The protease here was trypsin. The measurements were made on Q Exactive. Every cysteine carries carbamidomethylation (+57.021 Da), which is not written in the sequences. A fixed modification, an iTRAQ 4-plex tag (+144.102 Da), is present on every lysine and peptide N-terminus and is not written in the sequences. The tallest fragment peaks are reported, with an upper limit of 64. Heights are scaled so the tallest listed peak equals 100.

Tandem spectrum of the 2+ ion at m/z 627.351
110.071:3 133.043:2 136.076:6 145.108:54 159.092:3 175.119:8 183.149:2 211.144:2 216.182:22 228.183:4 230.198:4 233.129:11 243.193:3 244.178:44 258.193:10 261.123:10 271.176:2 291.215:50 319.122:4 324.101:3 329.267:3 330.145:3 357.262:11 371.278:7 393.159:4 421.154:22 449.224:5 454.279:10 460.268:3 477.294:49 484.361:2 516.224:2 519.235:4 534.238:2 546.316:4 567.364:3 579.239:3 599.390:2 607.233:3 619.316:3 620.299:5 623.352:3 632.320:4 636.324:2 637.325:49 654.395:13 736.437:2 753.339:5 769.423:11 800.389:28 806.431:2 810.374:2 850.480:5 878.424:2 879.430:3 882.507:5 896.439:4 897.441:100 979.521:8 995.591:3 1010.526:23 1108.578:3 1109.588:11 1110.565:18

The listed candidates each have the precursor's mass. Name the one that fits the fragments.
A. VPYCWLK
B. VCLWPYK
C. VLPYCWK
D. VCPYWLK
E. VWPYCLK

Choice C, VLPYCWK. Matched b and y fragment ions: 3 for A, 5 for B, 9 for C, 4 for D and 3 for E.

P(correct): 99%
Explained peaks: 291.215 -> y1, 477.294 -> y2, 637.325 -> y3, 800.389 -> y4, 897.441 -> y5, 449.224 -> y5 2+, 1010.526 -> y6, 244.178 -> b1, 357.262 -> b2, 460.268 -> y2-NH3, 619.316 -> y3-H2O, 620.299 -> y3-NH3, 216.182 -> a1, 329.267 -> a2, 183.149 -> int. LP-CO, 211.144 -> int. LP, 233.129 -> int. PY-CO, 261.123 -> int. PY, 324.101 -> int. YC, 421.154 -> int. PYC, 534.238 -> int. LPYC, 607.233 -> int. PYCW, 133.043 -> imm(C(cam)), 136.076 -> imm(Y), 159.092 -> imm(W), 145.108 -> tag ion